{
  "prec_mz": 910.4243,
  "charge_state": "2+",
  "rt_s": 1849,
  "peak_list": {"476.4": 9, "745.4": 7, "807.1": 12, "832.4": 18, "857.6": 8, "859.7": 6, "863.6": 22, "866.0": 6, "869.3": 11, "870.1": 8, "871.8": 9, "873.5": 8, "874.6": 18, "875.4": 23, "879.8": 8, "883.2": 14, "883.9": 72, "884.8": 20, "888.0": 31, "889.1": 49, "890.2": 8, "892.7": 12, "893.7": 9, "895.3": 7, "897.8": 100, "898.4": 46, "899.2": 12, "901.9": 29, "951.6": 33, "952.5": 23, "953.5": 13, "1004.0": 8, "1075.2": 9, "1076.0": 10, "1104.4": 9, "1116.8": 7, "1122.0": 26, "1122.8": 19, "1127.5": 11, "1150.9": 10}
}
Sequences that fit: no reliable match
Neutral mass: 1818.834 Da

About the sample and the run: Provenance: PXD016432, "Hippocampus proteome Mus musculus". This sample is of Mus musculus origin. Protease for the digest: trypsin. Spectra were recorded on Orbitrap Fusion ETD using CID fragmentation. Fragment tolerance: 0.5 m/z.